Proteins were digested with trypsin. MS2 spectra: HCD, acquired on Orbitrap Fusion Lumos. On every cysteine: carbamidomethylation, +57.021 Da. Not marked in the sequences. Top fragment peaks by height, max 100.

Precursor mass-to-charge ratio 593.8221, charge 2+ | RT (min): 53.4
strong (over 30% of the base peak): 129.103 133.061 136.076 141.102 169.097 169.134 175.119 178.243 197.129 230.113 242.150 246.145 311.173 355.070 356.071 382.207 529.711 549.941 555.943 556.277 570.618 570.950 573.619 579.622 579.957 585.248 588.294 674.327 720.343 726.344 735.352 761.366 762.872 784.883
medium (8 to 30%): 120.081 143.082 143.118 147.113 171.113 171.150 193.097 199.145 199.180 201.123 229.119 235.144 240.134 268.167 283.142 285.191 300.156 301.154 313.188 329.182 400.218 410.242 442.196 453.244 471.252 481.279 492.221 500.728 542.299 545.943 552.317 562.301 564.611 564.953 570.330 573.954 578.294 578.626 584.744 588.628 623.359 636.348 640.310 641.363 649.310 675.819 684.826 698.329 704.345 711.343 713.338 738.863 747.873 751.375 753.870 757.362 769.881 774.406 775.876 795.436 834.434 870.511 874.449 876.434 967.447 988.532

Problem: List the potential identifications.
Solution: AAVASVAAATQLN - 0.99

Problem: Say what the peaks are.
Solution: 133.06 [y1]; 143.08 [b2]; 229.12 [y2-NH3]; 242.15 [b3]; 246.15 [y2]; 285.19 [a4]; 313.19 [b4]; 382.21 [b5-H2O]; 400.22 [b5]; 481.28 [b6-H2O]; 552.32 [b7-H2O]; 570.33 [b7]; 641.36 [b8]; 795.44 [b10-H2O]

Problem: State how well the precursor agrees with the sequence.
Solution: Error in ppm: -4.8 (calculated m/z 593.8250).